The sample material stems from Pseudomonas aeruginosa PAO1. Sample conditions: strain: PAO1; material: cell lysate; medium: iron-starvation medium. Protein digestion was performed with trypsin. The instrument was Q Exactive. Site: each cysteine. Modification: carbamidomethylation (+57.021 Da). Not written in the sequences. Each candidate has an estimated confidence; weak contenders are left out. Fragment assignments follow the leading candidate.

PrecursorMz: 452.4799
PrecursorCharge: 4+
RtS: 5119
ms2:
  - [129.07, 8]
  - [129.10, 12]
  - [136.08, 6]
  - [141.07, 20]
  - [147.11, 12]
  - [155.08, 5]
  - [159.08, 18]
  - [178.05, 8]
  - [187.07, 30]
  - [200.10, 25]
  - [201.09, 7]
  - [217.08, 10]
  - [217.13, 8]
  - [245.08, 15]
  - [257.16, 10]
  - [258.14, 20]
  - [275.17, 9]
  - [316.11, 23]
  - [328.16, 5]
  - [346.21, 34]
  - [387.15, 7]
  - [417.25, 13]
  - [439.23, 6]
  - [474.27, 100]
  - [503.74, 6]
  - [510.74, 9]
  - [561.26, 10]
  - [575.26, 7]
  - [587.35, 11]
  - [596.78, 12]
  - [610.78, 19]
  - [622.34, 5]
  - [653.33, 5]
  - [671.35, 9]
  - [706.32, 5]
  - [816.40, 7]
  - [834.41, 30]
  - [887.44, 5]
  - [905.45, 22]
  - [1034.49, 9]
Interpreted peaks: 147.11 y_1; 275.17 y_2; 346.21 y_3; 417.25 y_4; 474.27 y_5; 587.35 y_6; 187.07 b_2; 316.11 b_3; 387.15 b_4; 706.32 b_6; 834.41 b_7; 905.45 b_8; 510.74 b_9(2+); 575.26 b_10(2+); 610.78 b_11(2+); 129.10 y_1-H2O; 257.16 y_2-H2O; 258.14 y_2-NH3; 816.40 b_7-H2O; 887.44 b_8-H2O; 159.08 a_2; 129.07 internal GA; 200.10 internal AQ; 201.09 internal EA; 217.08 internal DE-CO; 245.08 internal DE; 328.16 internal GAAQ; 136.08 Y immonium
Rank 1: ADEAYRKADEALGAAQK
Estimated probability: 99%
Could also be: none
Formula: C76H123N23O28 | Error: -0.2 ppm | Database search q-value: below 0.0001 | Protein: Major outer membrane lipoprotein (oprI, P11221) | Residues: 45-61 | Organism: Pseudomonas aeruginosa | Precursor neutral mass: 1805.890 Da | Residues the ladder does not order: A1-D2, Y5-R6